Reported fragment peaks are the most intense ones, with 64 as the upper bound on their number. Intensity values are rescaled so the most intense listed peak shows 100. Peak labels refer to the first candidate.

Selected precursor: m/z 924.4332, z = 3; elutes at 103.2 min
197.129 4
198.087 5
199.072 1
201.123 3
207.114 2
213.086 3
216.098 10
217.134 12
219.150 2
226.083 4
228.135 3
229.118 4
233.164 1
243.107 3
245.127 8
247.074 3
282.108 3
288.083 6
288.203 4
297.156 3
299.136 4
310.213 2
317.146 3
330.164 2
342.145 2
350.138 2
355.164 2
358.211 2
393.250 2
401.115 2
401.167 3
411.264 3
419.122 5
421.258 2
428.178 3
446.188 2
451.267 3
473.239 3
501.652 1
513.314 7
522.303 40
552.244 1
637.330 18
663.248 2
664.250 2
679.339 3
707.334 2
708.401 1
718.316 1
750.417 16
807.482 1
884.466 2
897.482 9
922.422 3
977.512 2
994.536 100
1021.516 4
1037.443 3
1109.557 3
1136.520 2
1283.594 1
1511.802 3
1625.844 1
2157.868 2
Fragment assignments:
y8: 994.536
y4: 522.303
y5: 637.330
y6: 750.417
internal PF-CO: 217.134
b2: 216.098
y7: 897.482
internal PF: 245.127
internal DGD: 288.083
b2-H2O: 198.087
internal MDGD: 419.122
internal EV: 229.118
y2: 288.203
b3-H2O: 299.136
b4-H2O: 428.178
internal EV-CO: 201.123
y9: 1109.557
internal MD: 247.074
internal DGDL: 401.167
internal LDPF: 473.239
y3: 451.267
b3: 317.146
internal DP: 213.086
b4: 446.188
internal PFI: 358.211
internal TEV: 330.164
y8-NH3: 977.512
internal DAY: 350.138
internal PFIDAY: 707.334
b2-NH3: 199.072
Peptide candidates:
#1 TNTEVGNTQSVMDGDLDPFIDAYLR | 0.90
Modifications: none
Elemental formula: C118H183N31O44S
Calculated monoisotopic mass: 2770.2756 Da
Precursor error: +0.8 ppm
Bond coverage: 11 of 24
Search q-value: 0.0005
From protein: Peptide chain release factor 2 (prfB, A0A0B6AXV6)
Protein positions: 299-323
Protein's organism: Priestia megaterium
Observed mass: 2770.278 Da
Order taken from the database: T1-N2, V5-L16, L24-R25

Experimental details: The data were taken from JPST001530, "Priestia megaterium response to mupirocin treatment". Sample source (organism): Priestia megaterium NBRC 15308 = ATCC 14581. Proteomic analysis of Priestia megaterium cells on a Q Exactive mass spectrometer. Conditions of this sample: strain: NBRC 15308 (ATCC 14581). Enzyme used for proteolysis: trypsin. These spectra were measured on Q Exactive.